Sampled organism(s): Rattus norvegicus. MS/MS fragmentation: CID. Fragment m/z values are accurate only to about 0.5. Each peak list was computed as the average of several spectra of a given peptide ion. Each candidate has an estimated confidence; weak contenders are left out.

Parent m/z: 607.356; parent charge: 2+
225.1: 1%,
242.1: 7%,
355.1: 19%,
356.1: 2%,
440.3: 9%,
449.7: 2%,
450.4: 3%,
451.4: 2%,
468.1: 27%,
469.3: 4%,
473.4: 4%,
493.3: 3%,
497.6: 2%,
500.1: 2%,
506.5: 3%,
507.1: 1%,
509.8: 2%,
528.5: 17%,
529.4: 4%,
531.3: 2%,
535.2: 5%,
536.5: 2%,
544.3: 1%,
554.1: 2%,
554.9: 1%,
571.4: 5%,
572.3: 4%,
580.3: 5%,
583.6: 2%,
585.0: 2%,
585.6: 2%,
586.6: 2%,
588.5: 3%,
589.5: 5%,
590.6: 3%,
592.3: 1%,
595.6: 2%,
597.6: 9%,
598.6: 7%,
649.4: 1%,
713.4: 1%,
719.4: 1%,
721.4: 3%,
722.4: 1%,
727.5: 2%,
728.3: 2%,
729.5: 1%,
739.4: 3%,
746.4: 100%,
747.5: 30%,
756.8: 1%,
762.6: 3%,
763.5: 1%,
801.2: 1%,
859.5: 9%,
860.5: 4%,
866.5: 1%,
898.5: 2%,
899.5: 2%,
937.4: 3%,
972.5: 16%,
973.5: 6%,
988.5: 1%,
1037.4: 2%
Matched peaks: {"b2": 242.1, "b3": 355.1, "b3 13C": 356.1, "a4": 440.3, "b4-H2O": 450.4, "b4": 468.1, "b4 13C": 469.3, "y4": 493.3, "b7": 721.4, "b7 13C": 722.4, "y7": 746.4, "y7 13C": 747.5, "y8": 859.5, "y8 13C": 860.5, "y9": 972.5, "y9 13C": 973.5}
Leading candidate: LQLIPGVNGFR
Assignment confidence: 0.99
Runners-up: none close
Monoisotopic mass: 1212.6979 Da
Cleavages seen: 4 of 10
Protein's organism: Rattus norvegicus
Order not fixed by the main ion series: L1-Q2, P5-V7, N8-R11